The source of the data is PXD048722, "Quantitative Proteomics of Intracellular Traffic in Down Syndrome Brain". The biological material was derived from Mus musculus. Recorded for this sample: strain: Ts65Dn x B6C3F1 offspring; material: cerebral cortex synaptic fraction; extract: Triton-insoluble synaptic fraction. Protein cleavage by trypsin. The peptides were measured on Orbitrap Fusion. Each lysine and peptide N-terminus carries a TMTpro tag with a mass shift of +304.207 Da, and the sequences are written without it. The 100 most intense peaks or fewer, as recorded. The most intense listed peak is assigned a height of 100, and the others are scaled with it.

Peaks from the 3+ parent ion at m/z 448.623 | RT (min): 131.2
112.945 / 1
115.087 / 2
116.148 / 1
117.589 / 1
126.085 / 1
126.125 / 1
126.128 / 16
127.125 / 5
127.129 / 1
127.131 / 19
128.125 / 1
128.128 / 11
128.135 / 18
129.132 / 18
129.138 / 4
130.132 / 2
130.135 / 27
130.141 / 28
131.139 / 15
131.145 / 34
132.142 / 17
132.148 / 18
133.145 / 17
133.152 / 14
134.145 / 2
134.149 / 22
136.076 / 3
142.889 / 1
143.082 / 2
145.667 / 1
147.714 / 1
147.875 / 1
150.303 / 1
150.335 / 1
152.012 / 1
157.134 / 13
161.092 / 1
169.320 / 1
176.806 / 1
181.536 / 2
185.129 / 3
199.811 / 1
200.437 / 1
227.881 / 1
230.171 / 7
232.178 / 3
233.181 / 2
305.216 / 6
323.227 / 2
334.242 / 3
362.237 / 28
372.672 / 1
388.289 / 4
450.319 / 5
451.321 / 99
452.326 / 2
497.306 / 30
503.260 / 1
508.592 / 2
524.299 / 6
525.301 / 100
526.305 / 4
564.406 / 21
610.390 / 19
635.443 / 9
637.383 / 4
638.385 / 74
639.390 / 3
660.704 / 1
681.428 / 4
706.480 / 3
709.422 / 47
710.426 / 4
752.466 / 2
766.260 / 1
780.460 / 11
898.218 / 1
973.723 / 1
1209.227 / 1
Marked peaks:
525.301 → b2
451.321 → y1
638.385 → b3
709.422 → b4
131.145 → reporter
497.306 → a2
362.237 → b1
130.141 → reporter
130.135 → reporter
134.149 → reporter
564.406 → y2
127.131 → reporter
610.390 → a3
132.148 → reporter
128.135 → reporter
129.132 → reporter
132.142 → reporter
133.145 → reporter
126.128 → reporter
131.139 → reporter
133.152 → reporter
157.134 → internal-LA-CO
128.128 → reporter
780.460 → b5
635.443 → y3
305.216 → tag ion
127.125 → reporter
710.426 → b4 isotope
129.138 → reporter
681.428 → a4
526.305 → b2 isotope
639.390 → b3 isotope
136.076 → imm Y
706.480 → y4
185.129 → internal-LA
334.242 → a1
752.466 → a5
452.326 → y1 isotope
143.082 → internal-AA
115.087 → internal-AA-CO
134.145 → reporter
130.132 → reporter
127.129 → reporter
128.125 → reporter
126.125 → reporter
Top candidate: GYLAAIK
Certainty: 99%
Chemical formula: C51[13C]14H108N10[15N]4O15; Intensity explained: 93%